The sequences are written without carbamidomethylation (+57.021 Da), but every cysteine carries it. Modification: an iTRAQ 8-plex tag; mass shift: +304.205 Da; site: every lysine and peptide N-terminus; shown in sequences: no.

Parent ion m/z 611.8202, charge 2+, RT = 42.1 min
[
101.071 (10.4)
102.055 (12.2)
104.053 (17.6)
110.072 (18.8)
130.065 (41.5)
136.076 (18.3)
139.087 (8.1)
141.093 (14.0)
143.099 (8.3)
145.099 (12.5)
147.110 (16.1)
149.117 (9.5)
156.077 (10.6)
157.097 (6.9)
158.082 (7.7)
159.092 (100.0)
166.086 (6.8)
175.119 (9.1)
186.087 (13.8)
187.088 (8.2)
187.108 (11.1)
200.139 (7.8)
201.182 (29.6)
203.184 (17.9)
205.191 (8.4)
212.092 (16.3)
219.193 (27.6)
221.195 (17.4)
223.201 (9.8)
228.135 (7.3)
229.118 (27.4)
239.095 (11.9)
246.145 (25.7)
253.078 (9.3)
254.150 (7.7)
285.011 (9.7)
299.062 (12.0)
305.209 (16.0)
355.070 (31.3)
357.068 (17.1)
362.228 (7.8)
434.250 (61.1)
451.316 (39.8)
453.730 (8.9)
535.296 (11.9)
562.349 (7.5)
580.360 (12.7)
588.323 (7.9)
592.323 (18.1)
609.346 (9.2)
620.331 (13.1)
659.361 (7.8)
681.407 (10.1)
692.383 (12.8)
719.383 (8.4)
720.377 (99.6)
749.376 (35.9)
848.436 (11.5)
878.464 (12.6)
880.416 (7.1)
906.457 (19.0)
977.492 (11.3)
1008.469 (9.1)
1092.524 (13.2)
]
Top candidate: ETGQWANL, secure
Elemental formula: C47[13C]7H83N14[15N]O17 | Calculated monoisotopic mass: 1221.6297 Da | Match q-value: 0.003 | Precursor neutral mass: 1221.626 Da | Termini: one end was not made by the enzyme | Order not fixed by the main ion series: N7-L8
Ion assignments:
  101.071 Imm-Q
  102.055 Imm-E
  159.092 Imm-W
  228.135 y2-H2O
  229.118 y2-NH3
  246.145 y2
  305.209 tag ion
  434.250 b1
  535.296 b2
  592.323 b3
  692.383 a4
  720.377 b4
  878.464 a5
  906.457 b5
  977.492 b6

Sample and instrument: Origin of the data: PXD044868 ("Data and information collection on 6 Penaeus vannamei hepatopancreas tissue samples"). This sample is of Penaeus vannamei origin. Hepatopancreas protein extraction, iTRAQ labelling of pooled subgroups (3 per group), LC-MS/MS on a Q Exactive HF. Sample conditions: material: hepatopancreas; treatment: white spot syndrome virus infection; time: 12 h post infection. The peptides result from digestion with trypsin. Run on Q Exactive HF.